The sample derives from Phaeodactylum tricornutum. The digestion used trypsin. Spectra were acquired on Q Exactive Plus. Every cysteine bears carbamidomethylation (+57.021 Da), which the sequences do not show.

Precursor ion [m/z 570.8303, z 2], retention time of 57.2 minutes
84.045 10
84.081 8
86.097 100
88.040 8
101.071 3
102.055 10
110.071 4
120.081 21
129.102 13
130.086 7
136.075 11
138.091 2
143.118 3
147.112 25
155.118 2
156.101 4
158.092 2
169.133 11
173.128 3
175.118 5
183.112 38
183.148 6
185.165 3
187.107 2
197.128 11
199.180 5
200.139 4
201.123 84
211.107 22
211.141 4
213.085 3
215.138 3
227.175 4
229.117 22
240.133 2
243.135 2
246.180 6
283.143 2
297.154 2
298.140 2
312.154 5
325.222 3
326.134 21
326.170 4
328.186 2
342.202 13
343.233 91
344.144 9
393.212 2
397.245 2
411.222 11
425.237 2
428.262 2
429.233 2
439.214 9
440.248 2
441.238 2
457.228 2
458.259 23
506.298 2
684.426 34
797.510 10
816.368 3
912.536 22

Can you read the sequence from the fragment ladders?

The neutral mass is 1139.646 Da for the 2+ precursor at m/z 570.8303.

Take water plus a proton (19.018) as the start and read the y series from the C-terminus:
y1 147.112: +128.094 = K
y2 246.180: +99.068 = V
y3 343.233: +97.053 = P
y4 458.259: +115.026 = D
y6 684.426: +226.167 = a gap consistent with L/I + L/I
y7 797.510: +113.084 = L/I
y8 912.536: +115.026 = D
From the end of the y ladder to the whole peptide (MH+): 228.12 = a gap (could be D + L/I, or E + V, in either order)

b series, N-terminal residue first, counted from a proton (1.007):
b2 229.117: +228.110 = a gap (could be D + L/I, or E + V, or M + P, in either order)
b3 344.144: +115.027 = D
b4 457.228: +113.084 = L/I

The steps fix {228.110}DL{226.167}DPVK, where a mass stands for residues that they leave open. Read L as L or I.

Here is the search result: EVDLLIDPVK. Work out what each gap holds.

- EV: calculated 228.111, observed 228.110
- LI: calculated 226.168, observed 226.167
Total: 1139.644 Da calculated, 1139.646 Da from the precursor.

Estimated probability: 99%
Assigned peaks:
147.112 y(1)
246.180 y(2)
343.233 y(3)
458.259 y(4)
684.426 y(6)
797.510 y(7)
912.536 y(8)
229.117 b(2)
344.144 b(3)
457.228 b(4)
129.102 y(1)-H2O
130.086 y(1)-NH3
325.222 y(3)-H2O
440.248 y(4)-H2O
441.238 y(4)-NH3
211.107 b(2)-H2O
326.134 b(3)-H2O
439.214 b(4)-H2O
102.055 a(1)
201.123 a(2)
429.233 a(4)
169.133 PV-CO internal
197.128 PV internal
199.180 LL-CO internal
213.085 DP internal
227.175 LL internal
312.154 DPV internal
326.170 IDP internal
328.186 VDL internal
342.202 DLL internal
425.237 IDPV internal
84.045 Imm-E-H2O
84.081 Imm-K-NH3
86.097 Imm-L/I
88.040 Imm-D